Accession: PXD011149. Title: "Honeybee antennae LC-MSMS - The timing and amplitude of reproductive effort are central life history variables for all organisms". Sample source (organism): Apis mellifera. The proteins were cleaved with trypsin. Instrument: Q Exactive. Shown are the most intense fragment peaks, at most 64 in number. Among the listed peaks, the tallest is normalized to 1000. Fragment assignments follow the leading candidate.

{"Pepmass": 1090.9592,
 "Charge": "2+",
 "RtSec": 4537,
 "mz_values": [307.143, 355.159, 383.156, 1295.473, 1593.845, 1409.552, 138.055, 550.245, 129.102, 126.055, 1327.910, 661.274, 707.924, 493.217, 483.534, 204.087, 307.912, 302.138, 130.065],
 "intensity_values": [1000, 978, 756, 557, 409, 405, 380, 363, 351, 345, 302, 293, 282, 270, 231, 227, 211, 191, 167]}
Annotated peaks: {"y2 +C[Carbamidomethyl]K": 307.143, "y3 +W": 493.217, "y4 +G": 550.245, "y10": 1295.473, "b4": 383.156, "y1-18": 129.102, "y5-17": 661.274, "a4": 355.159}
Top candidate: [Gln->pyro-Glu]-QGDVFDKLEDEDEQGWC[Carbamidomethyl]K (confidence 90%)
PTMs: cyclisation to pyroglutamate on the N-terminus and carbamidomethylation on C17; Formula: C93H133N23O36S; Calculated mass: 2179.9004 Da; Error: +1.6 ppm; Bond coverage: 5 of 17; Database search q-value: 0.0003; Measured neutral mass: 2179.904 Da; Stretches of unproven order: Q1-V4, F5-L8, E9-Q14, C17-K18